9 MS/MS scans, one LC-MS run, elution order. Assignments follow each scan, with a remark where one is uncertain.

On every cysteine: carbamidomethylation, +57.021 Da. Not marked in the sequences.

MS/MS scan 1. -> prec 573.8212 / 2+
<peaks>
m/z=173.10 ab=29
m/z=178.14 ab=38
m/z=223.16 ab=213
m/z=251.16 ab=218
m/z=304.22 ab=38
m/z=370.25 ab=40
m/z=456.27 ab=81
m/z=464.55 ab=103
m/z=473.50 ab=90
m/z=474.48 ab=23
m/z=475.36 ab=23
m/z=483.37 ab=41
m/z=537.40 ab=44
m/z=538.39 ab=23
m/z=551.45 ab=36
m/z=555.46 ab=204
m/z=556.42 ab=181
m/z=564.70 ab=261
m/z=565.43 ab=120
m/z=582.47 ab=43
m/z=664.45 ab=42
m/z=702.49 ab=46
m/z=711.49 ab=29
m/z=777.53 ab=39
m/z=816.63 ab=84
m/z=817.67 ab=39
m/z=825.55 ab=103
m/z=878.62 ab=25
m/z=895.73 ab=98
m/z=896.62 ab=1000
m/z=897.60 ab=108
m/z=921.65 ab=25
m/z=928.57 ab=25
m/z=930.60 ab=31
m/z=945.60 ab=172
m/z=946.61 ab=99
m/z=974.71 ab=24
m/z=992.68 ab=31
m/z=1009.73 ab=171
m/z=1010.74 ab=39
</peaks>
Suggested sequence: none found
Observed mass: 1145.628 Da

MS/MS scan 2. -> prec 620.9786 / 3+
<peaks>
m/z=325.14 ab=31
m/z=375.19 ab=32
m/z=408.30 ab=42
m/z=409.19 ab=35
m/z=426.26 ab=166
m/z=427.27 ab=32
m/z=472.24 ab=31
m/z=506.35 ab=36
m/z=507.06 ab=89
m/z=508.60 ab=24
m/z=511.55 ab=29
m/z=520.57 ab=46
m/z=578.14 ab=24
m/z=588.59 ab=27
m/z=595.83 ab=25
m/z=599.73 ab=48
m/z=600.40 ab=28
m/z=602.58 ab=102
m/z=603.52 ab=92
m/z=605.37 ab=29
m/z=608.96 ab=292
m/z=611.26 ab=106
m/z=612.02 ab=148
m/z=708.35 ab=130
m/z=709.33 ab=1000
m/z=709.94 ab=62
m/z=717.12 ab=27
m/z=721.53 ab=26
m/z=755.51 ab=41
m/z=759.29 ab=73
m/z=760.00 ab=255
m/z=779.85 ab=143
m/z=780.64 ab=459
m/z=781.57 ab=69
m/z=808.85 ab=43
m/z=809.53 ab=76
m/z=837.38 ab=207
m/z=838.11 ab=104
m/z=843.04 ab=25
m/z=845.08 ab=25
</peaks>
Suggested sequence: unassigned
Observed mass: 1859.914 Da

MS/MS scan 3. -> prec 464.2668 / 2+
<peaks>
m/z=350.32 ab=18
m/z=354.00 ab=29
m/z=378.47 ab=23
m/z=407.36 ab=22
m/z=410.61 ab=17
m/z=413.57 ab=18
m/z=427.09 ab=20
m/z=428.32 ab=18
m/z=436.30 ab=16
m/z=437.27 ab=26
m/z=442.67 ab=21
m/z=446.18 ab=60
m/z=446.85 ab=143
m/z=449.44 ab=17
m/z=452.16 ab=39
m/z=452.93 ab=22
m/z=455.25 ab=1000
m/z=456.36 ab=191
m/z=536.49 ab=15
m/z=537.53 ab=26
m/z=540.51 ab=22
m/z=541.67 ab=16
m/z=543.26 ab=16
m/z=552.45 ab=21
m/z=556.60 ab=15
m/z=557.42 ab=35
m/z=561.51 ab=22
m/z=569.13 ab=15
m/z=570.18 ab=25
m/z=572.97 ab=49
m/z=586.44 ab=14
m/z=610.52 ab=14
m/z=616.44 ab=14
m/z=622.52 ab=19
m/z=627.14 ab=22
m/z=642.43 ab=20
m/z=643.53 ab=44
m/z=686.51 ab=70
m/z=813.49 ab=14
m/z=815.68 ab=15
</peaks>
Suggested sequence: QIETPLAR
ID confidence: 65%
Observed mass: 926.519 Da
Peaks accounted for: prec-H2O^2 455.25 | y5-NH3 540.51 | b5-NH3 552.45 | y5 557.42 | y6 686.51

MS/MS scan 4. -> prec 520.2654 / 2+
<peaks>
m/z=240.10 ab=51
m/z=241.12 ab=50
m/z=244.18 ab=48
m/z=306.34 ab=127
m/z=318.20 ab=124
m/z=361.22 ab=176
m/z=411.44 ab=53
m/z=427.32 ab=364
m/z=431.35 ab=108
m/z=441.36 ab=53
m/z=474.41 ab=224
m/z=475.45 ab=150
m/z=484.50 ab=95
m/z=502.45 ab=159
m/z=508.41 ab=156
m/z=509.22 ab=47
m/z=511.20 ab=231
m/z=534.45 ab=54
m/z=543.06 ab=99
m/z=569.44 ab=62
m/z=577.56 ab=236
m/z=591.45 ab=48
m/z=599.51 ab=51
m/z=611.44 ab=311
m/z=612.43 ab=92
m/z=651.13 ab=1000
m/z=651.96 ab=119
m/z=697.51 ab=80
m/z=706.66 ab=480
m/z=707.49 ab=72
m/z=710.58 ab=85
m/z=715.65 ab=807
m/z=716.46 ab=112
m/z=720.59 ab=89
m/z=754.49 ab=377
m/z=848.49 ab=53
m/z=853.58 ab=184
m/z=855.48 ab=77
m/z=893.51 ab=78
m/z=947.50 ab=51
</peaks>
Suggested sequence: GEVGQQFFK
ID confidence: 90%
Molecular formula: C48H70N12O14
Calculated monoisotopic mass: 1038.5134 Da
Share of listed intensity explained: 22%
Protein match: Thiol-disulphide oxidoreductase, DCC family protein (NWMN_2044, A0A0H3K9P4)
Observed mass: 1038.516 Da
Residues whose order the peaks leave open: G1-E2
Peaks accounted for: y7^2 427.32 | y3 441.36 | prec-H2O^2 511.20 | y4 569.44 | b6 599.51 | y5 697.51 | y6 754.49 | y7 853.58 | b8 893.51

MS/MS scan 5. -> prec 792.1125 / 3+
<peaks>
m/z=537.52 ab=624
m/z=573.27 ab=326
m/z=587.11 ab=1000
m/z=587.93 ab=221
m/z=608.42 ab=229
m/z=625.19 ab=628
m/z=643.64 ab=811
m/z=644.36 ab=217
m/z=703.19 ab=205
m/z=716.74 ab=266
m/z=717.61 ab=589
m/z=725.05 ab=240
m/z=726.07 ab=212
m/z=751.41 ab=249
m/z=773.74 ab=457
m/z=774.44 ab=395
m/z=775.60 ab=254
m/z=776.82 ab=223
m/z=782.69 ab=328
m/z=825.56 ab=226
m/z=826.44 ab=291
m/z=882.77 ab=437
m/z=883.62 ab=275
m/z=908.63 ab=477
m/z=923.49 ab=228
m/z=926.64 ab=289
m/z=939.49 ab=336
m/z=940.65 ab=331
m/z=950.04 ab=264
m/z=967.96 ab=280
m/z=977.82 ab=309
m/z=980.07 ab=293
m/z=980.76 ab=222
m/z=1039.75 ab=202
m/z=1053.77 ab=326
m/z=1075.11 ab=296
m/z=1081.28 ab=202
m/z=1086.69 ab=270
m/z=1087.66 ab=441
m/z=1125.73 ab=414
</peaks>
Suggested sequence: not identified
Observed mass: 2373.316 Da

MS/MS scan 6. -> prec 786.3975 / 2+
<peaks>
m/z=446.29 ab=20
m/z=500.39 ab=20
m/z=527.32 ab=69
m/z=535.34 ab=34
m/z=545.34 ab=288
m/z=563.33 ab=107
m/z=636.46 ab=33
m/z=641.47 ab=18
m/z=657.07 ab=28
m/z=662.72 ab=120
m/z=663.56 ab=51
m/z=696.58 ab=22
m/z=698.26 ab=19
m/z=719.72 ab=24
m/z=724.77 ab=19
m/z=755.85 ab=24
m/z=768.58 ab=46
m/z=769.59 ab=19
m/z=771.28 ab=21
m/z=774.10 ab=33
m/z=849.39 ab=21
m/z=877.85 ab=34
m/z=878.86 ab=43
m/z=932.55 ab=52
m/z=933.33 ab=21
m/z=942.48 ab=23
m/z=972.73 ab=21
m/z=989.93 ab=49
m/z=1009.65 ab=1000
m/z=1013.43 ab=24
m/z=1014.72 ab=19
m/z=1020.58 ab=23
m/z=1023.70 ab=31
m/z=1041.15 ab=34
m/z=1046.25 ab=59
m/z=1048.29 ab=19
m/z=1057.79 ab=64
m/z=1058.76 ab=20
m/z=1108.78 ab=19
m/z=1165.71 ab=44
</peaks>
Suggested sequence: TGTFGVPEFGTGFVR
ID confidence: 85%
Molecular formula: C73H106N18O21
Calculated monoisotopic mass: 1570.7780 Da
Share of listed intensity explained: 59%
Protein match: DNA polymerase III PolC-type (polC, A6QGG4)
Observed mass: 1570.780 Da
Residues whose order the peaks leave open: T1-T3, G5-V6, P7-F9, G10-R15
Peaks accounted for: b5-H2O 446.29 | a6 535.34 | b6-H2O 545.34 | b6 563.33 | y6 636.46 | y12^2 657.07 | y9 1009.65 | y11 1165.71

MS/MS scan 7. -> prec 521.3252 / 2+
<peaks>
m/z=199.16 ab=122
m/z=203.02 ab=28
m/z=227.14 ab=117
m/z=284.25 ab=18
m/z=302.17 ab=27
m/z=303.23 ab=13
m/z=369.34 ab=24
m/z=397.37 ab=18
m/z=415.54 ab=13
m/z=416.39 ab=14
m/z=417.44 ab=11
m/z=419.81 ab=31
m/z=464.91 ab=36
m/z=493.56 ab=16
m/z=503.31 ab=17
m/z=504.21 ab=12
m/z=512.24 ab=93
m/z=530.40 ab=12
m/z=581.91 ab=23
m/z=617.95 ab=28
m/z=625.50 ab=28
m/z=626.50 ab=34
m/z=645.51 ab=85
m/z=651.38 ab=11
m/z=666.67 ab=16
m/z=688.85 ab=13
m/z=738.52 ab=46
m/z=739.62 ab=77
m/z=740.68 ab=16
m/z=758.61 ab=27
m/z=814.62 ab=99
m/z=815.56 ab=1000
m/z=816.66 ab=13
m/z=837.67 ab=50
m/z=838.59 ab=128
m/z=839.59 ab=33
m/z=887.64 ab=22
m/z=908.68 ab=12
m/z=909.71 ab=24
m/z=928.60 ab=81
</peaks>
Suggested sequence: LLIERIER
ID confidence: 35%
Observed mass: 1040.636 Da
Peaks accounted for: a2 199.16 | b2 227.14 | y7^2 464.91 | prec-H2O^2 512.24 | b5 625.50 | b6 738.52 | y6 815.56 | y6 13C 816.66 | y7 928.60

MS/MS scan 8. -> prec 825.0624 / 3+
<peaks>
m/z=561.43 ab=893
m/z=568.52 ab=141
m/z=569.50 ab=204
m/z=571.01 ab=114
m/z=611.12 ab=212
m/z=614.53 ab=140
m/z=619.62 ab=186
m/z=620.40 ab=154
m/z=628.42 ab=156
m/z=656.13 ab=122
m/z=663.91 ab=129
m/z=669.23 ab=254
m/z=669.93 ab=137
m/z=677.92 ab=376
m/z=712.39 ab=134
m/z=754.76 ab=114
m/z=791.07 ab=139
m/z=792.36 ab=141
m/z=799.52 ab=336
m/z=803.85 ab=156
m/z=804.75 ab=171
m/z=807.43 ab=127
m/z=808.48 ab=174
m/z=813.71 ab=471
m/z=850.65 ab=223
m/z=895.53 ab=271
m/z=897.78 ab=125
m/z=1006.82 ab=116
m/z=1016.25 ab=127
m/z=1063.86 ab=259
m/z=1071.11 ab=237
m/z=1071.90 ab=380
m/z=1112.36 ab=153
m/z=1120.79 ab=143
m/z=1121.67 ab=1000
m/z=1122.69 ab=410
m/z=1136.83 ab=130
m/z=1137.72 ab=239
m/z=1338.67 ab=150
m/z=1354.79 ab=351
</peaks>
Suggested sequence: no peptide assigned
Observed mass: 2472.165 Da

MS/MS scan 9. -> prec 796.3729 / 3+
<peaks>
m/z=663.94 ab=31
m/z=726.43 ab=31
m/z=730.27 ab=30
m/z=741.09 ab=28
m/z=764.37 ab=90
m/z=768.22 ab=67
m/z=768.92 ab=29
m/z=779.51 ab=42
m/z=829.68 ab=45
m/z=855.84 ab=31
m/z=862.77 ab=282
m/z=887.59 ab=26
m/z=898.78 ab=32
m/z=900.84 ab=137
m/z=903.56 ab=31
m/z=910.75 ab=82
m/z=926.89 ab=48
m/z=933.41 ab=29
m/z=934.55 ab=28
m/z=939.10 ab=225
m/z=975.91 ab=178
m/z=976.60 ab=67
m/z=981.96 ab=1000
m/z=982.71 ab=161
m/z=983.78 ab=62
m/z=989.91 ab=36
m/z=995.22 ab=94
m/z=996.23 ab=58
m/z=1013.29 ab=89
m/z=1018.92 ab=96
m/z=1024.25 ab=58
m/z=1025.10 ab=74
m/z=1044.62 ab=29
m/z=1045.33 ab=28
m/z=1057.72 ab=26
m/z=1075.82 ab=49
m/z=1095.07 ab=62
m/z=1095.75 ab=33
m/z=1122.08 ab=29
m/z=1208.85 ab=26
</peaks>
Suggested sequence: not identified
Observed mass: 2386.097 Da

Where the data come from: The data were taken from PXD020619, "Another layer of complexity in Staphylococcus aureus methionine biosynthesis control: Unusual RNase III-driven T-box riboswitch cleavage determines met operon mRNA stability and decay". The sample comes from Staphylococcus aureus subsp. aureus str. Newman. For digestion, trypsin was used. Fragment ions were generated by CID. The fragment scans are low resolution (about ±0.5 m/z).